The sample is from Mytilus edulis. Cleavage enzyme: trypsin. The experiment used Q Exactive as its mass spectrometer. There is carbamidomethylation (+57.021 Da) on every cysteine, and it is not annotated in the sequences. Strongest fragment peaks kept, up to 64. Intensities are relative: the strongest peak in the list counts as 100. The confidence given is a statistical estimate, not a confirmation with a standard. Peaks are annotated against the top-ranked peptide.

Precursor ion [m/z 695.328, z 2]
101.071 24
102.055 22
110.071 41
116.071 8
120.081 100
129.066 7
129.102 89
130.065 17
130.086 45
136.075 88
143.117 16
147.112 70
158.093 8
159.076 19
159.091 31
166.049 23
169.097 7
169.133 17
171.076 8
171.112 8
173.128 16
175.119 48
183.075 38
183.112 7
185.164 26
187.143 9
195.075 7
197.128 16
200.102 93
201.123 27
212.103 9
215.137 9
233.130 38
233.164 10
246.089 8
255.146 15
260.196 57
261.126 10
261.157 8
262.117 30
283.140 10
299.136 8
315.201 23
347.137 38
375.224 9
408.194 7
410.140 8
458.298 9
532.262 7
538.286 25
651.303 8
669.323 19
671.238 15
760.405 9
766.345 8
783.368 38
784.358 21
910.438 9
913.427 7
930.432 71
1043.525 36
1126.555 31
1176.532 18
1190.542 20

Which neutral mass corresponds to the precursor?
Neutral mass = 2 × (m/z − 1.00728) = 1388.641 Da.

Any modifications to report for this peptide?
Yes, modified as follows: oxidation on M3.

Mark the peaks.
y1+ 147.11, y2+ 260.20, y3+ 375.22, y4+ 538.29, y5+ 669.32, y6+ 783.37, y7+ 930.43, y8+ 1043.53, y9+ 1190.54, b2+ 200.10, b3+ 347.14, y1-H2O+ 129.10, y1-NH3+ 130.09, y6-NH3+ 766.35, y9-CH4SO+ 1126.56, y10-NH3++ 651.30, b2-NH3+ 183.08, b3-CH4SO+ 283.14, int(M[Oxidation]I-CO) 233.13, int(IF-CO) 233.16, int(NM) 246.09, int(M[Oxidation]I) 261.13, int(IF) 261.16, int(FN) 262.12, int(M[Oxidation]IF) 408.19, int(MYD) 410.14, immonium Q 101.07, immonium F 120.08, immonium Y 136.08

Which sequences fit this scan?
1. AQM[Oxidation]IFNMYDIK (0.99)

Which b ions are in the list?
b2 and b3.

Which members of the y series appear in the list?
y1, y2, y3, y4, y5, y6, y7, y8 and y9.

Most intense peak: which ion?
For m/z 120.081, the assignment is immonium F: the immonium ion of phenylalanine.